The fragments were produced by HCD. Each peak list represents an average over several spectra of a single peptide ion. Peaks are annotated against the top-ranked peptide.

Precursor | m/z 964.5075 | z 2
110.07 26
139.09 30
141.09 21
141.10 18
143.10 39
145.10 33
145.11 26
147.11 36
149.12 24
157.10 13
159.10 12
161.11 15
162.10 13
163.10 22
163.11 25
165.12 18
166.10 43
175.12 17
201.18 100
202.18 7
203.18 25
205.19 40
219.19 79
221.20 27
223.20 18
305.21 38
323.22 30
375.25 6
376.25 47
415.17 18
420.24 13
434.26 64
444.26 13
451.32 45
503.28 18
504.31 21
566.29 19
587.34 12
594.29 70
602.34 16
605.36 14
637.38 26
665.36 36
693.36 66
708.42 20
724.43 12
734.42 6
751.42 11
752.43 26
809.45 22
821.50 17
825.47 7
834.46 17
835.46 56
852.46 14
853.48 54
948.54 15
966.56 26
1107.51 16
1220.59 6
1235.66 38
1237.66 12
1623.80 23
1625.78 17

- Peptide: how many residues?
  Length: 12 residues.

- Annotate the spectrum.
  305.21 -> cleaved tag; 415.17 -> int. PMAD; 434.26 -> b1; 451.32 -> y1; 566.29 -> a2; 594.29 -> b2; 637.38 -> y3; 665.36 -> a3; 693.36 -> b3; 708.42 -> y4; 821.50 -> y5; 1107.51 -> b7; 1220.59 -> b8; 1235.66 -> y9

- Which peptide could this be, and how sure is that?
  [iTRAQ8plex]-EC[Carbamidomethyl]VPMADLAGEK[iTRAQ8plex] (confidence 0.99)